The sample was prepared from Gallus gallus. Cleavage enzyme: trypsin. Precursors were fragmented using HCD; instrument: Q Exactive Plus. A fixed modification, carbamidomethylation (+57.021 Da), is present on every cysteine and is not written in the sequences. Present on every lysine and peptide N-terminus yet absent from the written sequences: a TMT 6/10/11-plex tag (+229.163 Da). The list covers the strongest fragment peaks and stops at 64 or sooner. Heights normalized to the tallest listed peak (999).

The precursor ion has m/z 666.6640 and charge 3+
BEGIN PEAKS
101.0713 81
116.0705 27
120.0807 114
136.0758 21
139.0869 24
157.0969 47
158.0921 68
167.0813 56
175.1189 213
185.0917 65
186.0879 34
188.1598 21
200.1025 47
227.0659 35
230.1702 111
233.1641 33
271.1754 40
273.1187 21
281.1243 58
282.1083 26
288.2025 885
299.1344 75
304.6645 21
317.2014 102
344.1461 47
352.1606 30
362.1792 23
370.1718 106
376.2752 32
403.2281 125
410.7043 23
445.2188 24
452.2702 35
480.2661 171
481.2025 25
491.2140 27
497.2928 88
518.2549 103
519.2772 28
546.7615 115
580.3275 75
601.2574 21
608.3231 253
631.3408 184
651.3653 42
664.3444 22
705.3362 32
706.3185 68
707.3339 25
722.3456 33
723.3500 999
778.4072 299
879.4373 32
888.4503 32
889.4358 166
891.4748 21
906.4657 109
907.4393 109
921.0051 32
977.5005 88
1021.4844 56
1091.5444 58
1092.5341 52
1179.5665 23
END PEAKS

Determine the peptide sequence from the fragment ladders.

Precursor m/z 666.6640 at 3+ works out to 1996.970 Da neutral mass.

Starting from water plus a proton (19.018), the y series reads from the C-terminus:
y1 175.1189: +156.1011 = R
y2 288.2025: +113.0836 = L/I
y3 403.2281: +115.0256 = D
y4 518.2549: +115.0268 = D
y5 631.3408: +113.0859 = L/I
y6 778.4072: +147.0664 = F
y7 906.4657: +128.0585 = Q
y8 977.5005: +71.0348 = A
y9 1091.5444: +114.0439 = N
Subtracting the last y ion from MH+: 906.43 = an unresolved gap

The b series goes from the N-terminus, and its starting value is a proton (1.007):
b1 317.2014: +316.1941 = S with the terminal +229.16
b2 480.2661: +163.0647 = Y
b3 608.3231: +128.0570 = Q
b4 723.3500: +115.0269 = D
b6 907.4393: +184.0893 = tentatively P + S, order unknown
b7 1021.4844: +114.0451 = N

Combined: SYQD[184.0893 Da]NAQFLDDLR. These steps give only the mass of each gap. Read L as L or I.

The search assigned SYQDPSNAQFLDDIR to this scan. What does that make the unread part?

The gap of 184.0893 is PS, calculated 184.085.
Peptide mass: 1996.969 Da (calculated).

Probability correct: 99%
Assigned peaks: b4 723.3500, y2 288.2025, y6 778.4072, b3 608.3231, y1 175.1189, y5 631.3408, b2 480.2661, y3 403.2281, immonium F 120.0807, whole tag 230.1702, y7 906.4657, b6 907.4393, internal PSNA 370.1718, y4 518.2549, b1 317.2014, y8 977.5005, immonium Q 101.0713, a3 580.3275, internal PSN 299.1344, b4-NH3 706.3185, y1-NH3 158.0921, internal PS 185.0917, internal PSN-H2O 281.1243, y9 1091.5444, b7 1021.4844, internal PS-H2O 167.0813, internal LDD 344.1461, internal PS-CO 157.0969, internal AQ 200.1025, y2-NH3 271.1754, a2 452.2702, internal NA 186.0879, y7-H2O 888.4503, a6 879.4373, b4-H2O 705.3362, internal FLDD 491.2140, y7-NH3 2+ 445.2188, internal SNA 273.1187, immonium Y 136.0758